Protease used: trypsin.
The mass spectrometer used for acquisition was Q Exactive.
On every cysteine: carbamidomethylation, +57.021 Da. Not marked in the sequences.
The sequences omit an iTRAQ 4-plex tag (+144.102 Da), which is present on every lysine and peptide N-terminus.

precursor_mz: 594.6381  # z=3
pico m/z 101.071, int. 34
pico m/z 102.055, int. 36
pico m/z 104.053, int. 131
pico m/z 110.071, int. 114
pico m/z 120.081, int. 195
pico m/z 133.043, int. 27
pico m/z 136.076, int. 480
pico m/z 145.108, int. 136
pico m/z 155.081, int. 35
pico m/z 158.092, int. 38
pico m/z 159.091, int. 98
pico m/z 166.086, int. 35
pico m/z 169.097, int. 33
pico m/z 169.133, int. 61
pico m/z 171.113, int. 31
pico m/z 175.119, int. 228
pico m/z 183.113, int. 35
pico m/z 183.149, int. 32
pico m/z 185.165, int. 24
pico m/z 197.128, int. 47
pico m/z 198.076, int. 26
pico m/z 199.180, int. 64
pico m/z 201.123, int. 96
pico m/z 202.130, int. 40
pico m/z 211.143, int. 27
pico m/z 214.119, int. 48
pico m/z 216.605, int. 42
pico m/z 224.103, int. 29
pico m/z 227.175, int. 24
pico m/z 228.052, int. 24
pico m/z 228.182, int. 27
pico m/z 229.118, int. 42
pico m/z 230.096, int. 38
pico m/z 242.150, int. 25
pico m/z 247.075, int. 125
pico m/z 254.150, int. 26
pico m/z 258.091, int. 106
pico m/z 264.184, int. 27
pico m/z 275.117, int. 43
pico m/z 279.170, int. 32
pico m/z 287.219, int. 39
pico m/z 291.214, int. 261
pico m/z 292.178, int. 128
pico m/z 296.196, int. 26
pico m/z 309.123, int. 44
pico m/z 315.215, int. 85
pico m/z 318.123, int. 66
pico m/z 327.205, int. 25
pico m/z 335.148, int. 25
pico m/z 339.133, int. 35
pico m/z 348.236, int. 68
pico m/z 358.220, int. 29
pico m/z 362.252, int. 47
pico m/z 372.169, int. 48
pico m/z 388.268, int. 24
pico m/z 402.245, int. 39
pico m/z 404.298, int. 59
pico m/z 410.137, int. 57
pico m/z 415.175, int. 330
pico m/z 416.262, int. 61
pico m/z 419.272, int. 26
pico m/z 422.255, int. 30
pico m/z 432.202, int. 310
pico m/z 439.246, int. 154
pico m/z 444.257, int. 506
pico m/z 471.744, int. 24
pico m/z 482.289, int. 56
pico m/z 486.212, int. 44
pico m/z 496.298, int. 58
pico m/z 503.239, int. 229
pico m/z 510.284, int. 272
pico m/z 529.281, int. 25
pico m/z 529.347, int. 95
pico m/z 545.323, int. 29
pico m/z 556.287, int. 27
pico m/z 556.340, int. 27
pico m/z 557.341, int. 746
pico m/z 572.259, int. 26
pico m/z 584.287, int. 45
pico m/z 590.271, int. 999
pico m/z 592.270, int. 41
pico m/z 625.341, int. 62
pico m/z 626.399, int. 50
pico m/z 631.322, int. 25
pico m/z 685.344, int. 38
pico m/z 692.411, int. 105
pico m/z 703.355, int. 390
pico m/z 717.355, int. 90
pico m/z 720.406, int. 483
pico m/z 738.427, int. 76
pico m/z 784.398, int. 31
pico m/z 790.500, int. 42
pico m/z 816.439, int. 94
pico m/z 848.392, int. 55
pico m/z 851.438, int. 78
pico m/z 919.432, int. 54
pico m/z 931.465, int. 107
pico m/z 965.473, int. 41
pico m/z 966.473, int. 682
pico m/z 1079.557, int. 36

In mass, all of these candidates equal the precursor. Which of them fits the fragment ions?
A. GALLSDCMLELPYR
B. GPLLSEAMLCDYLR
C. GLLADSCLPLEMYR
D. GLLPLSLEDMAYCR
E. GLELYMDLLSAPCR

GLELYMDLLSAPCR (E). Matched b and y ion counts: 2 for A, 2 for B, 3 for C, 4 for D and 17 for E.

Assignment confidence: 0.99
Peak identities:
ion	m/z
immonium E	102.055
immonium M	104.053
immonium C(cam)	133.043
immonium Y	136.076
whole tag	145.108
y1-NH3	158.092
internal AP	169.097
y1	175.119
internal LS-H2O	183.113
internal LL-CO	199.180
internal LS	201.123
b1	202.130
y3++	216.605
internal LL	227.175
internal DL	229.118
internal PC-CO	230.096
internal MD	247.075
internal PC	258.091
a2	287.219
b2	315.215
y2-NH3	318.123
y2	335.148
internal YMD	410.137
y3-NH3	415.175
a3	416.262
y3	432.202
b3	444.257
y4-NH3	486.212
y4	503.239
a4	529.347
b4	557.341
y5-H2O	572.259
y5	590.271
y6-H2O	685.344
a5	692.411
y6	703.355
b5	720.406
y7	816.439
b6	851.438
y8	931.465
b7	966.473
b8	1079.557